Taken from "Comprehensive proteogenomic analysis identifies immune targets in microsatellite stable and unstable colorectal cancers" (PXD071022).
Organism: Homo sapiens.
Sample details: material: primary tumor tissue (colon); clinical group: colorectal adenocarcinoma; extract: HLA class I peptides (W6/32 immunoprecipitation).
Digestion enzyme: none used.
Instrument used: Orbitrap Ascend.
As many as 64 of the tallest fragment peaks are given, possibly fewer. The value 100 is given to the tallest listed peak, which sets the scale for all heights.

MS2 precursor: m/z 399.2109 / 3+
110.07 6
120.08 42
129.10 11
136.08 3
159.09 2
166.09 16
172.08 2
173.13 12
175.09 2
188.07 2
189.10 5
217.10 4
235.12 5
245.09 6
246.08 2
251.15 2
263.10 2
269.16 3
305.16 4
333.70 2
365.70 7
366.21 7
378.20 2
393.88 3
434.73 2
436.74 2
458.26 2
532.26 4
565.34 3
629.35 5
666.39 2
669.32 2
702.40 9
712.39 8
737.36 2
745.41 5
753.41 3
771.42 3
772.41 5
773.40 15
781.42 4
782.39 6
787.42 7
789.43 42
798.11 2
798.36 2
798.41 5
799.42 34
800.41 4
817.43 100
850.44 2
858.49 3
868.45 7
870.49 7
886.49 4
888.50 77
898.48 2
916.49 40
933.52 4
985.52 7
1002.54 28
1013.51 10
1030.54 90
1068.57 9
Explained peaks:
mz,ion
120.08,F immonium
166.09,y1
251.15,b4^2+
263.10,y2-17
365.70,b6^2+
629.35,b5
712.39,b6-18
789.43,a7
799.42,b7-18
800.41,b7-17
817.43,b7
888.50,a8
898.48,b8-18
916.49,b8
1002.54,a9
1013.51,b9-17
1030.54,b9
Leading candidate: RTRSQTSVNF
How sure: 0.99
Mods: none; Formula: C49H82N18O17; Explained intensity: 71%; Backbone bonds with an ion: 6 of 9; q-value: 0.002; Source protein: E3 ubiquitin-protein ligase RNF6 (RNF6, Q9Y252); Protein positions: 196-205; Taxon: Homo sapiens; Measured neutral mass: 1194.611 Da; Order taken from the database: R1-S4
Likely co-fragmented peptide: KSLSDTAKPHI/3 at m/z 399.56, with y2 269.16, y3 366.21, y5 565.34, y6 666.39, y7 781.42, y8 868.45, y10 1068.57